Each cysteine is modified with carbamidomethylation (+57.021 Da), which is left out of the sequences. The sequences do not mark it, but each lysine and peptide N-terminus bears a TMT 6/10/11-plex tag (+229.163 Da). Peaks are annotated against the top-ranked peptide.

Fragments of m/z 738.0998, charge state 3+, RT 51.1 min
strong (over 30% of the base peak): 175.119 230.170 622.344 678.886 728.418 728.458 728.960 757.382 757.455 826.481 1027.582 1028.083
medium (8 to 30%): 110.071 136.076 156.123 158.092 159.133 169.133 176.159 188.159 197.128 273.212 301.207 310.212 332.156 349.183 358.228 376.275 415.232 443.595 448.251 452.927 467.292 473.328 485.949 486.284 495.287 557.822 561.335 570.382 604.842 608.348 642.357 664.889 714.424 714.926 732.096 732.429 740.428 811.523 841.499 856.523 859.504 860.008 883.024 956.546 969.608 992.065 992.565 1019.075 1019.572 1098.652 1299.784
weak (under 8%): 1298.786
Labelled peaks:
m/z 175.119: y1 +R
m/z 349.183: y3 +SS
m/z 448.251: y4 +V
m/z 561.335: y5 +L
m/z 757.455: y7 +PV
m/z 856.523: y8 +V
m/z 969.608: y9 +I
m/z 1098.652: y10 +E
m/z 728.458: y11++ +K
m/z 859.504: y13++ +FD
m/z 956.546: y15++ +GH
m/z 301.207: b1 +A
m/z 358.228: b2 +G
m/z 495.287: b3 +H
m/z 642.357: b4 +F
m/z 757.382: b5 +D
m/z 557.822: b6++ +K
m/z 622.344: b7++ +E
m/z 678.886: b8++ +I
m/z 728.418: b9++ +V
m/z 826.481: b11++ +PV
m/z 883.024: b12++ +L
m/z 158.092: y1-NH3
m/z 332.156: y3-NH3
m/z 740.428: y7-NH3
m/z 273.212: a1
m/z 467.292: a3
m/z 732.096: p-H2O+++
m/z 732.429: p-NH3+++
m/z 169.133: int(VP-CO)
m/z 197.128: int(VP)
m/z 310.212: int(IVP)
m/z 110.071: H immonium
m/z 230.170: cleaved tag
m/z 728.960: y11++ iso1
m/z 860.008: y13++ iso1
Sequence: AGHFDKEIVPVLVSSR
Chance of being right: 0.99
Close rivals: none close
Chemical formula: C95[13C]8H168N24[15N]2O27; Theoretical neutral mass: 2211.2781 Da; Backbone bonds with an ion: 13 of 15; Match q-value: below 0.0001; Observed mass: 2211.278 Da; Residues whose order the peaks leave open: P10-V11

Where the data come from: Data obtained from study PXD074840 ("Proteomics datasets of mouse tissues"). Sample origin: Mus musculus. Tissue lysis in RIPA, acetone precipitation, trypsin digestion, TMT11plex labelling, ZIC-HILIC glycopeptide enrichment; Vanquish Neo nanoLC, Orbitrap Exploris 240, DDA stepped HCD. Conditions of this sample: strain: C57BL/6N; sex: male and female mixed in TMT set. The proteins had been digested by trypsin. The spectra come from Orbitrap Exploris 240, and fragmentation was by HCD.